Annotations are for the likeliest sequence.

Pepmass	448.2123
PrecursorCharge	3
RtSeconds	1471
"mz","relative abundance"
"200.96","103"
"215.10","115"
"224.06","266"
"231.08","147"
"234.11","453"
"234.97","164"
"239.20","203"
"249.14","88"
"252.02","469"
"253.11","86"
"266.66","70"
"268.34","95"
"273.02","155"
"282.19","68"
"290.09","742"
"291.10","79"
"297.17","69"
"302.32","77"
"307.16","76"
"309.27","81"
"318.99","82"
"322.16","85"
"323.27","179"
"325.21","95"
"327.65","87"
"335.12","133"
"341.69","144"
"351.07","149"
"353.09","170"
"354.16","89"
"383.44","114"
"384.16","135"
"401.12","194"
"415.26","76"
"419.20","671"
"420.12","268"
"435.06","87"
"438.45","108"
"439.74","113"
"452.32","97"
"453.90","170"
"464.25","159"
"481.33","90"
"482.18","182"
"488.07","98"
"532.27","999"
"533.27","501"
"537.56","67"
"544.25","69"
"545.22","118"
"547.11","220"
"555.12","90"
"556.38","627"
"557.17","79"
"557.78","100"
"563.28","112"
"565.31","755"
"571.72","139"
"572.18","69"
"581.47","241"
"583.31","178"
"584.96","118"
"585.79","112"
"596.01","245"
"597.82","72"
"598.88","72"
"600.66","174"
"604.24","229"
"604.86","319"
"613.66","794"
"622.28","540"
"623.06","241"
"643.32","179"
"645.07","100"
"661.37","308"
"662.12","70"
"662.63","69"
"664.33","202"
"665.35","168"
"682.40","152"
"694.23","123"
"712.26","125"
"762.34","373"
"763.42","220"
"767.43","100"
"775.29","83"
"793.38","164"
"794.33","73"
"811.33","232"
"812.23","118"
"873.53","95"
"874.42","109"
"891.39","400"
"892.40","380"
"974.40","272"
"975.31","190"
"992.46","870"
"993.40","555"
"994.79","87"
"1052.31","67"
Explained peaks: 290.09 [y2 +DR] | 419.20 [y3 +E] | 532.27 [y4 +L] | 266.66 [y4^2] | 661.37 [y5 +E] | 762.34 [y6 +T] | 891.39 [y7 +E] | 992.46 [y8 +T] | 565.31 [y9^2 +H] | 622.28 [y11^2 +GG] | 415.26 [y11^3] | 452.32 [b5] | 682.40 [b7 +ET] | 341.69 [b7^2] | 811.33 [b8 +E] | 643.32 [y5-18] | 563.28 [b6-18] | 282.19 [b6-18^2] | 664.33 [b7-18] | 793.38 [b8-18] | 453.90 [b9-18^2] | 584.96 [b11^2 or y10-18^2] | 420.12 [y3 iso1] | 763.42 [y6 iso1] | 794.33 [b8-18 iso1] | 812.23 [b8 iso1] | 993.40 [y8 iso1]
Putative IDs:
1. VGGHTETELEDR [99%]
Precursor error: -0.7 ppm | Explained intensity: 42% | Cleavages seen: 9 of 11 | Measured neutral mass: 1341.615 Da

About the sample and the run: Source organism: Arabidopsis thaliana. Sample details: genotype: DCS5 overexpression (YFP tag); treatment: immunoprecipitation bait DCS5 (YFP tag). Digestion protease: trypsin. Instrument: Orbitrap Fusion (fragmentation by HCD). Fragment tolerance: 0.5 m/z.